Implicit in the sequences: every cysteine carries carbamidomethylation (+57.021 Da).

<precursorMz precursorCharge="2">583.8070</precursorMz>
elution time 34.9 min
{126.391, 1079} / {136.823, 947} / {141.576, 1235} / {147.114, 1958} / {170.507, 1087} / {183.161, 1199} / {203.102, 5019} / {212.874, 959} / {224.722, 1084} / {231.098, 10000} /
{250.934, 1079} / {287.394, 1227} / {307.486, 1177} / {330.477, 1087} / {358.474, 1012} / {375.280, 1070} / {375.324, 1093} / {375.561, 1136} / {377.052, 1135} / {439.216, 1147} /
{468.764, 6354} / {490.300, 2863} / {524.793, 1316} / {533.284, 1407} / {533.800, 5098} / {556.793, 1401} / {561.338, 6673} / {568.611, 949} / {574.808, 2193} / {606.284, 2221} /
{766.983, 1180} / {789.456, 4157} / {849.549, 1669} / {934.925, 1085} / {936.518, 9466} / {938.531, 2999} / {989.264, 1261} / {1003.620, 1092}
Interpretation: TEFK[+100.0160]AGSAKK
Conf.: 99%
Modifications: succinylation on K4 | Molecular formula: C51H83N13O18 | Monoisotopic mass: 1165.5979 Da | Share of listed intensity explained: 59% | Bond coverage: 6 of 9 | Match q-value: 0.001 | Protein: Cytochrome c isoform 1 (CYC1, P00044) | Residues: 2-11 | Organism: Saccharomyces cerevisiae | Order not shown by the fragments: G6-K9
Assignments:
147.114 y1
203.102 a2
231.098 b2
468.764 y8++
490.300 y5
533.284 y9++
561.338 y6
574.808 precursor-H2O++
606.284 b4
789.456 y7
936.518 y8

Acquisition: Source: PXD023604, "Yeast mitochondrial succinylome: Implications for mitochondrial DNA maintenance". The sample was sourced from Saccharomyces cerevisiae. Mitoplast proteins acetone-precipitated, reduced, alkylated, trypsin-digested, oxidised with H2O2, C18 SPE; 5% kept for protein background, 95% enriched with anti-succinyllysine antibody resin; LC-MS/MS on LTQ Orbitrap Elite. Sample details: material: mitochondria (mitoplasts); genotype: wild type; extract: anti-succinyllysine enrichment. The digesting enzyme was trypsin. The fragmentation method was HCD, and the measurements were made on LTQ Orbitrap Elite.